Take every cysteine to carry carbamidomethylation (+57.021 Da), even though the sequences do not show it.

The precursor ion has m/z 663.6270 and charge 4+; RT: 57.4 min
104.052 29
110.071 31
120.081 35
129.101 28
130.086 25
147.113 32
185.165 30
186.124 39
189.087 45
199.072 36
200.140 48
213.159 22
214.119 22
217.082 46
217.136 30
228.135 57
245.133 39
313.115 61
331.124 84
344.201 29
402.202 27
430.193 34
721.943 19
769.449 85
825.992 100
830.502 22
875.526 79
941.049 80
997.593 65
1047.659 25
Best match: DTNVQVLMVLGAGRGPLVNASLRAAK as its M+1 isotope
Probability correct: 90%
Modified residues: none | Chemical formula: C114H200N36O34S | Calculated monoisotopic mass: 2649.4748 Da | Backbone bonds with an ion: 9 of 25 | Species: Homo sapiens
What each peak is: 825.992: y_17(2+); 769.449: y_16(2+); 331.124: b_3; 941.049: y_19(2+); 875.526: y_18(2+); 997.593: y_20(2+); 313.115: b_3-H2O; 228.135: int. VQ; 200.140: y_2-H2O; 217.082: b_2; 189.087: a_2; 186.124: int. NV-CO; 245.133: int. LM; 199.072: b_2-H2O; 430.193: b_4; 147.113: y_1; 185.165: int. VL-CO; 217.136: int. LM-CO; 104.052: imm M; 344.201: int. VLM; 129.101: y_1-H2O; 130.086: y_1-NH3; 213.159: int. VL; 214.119: int. NV

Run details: Sample source (organism): Homo sapiens. Proteolysis was carried out with trypsin. The spectra were recorded with HCD fragmentation.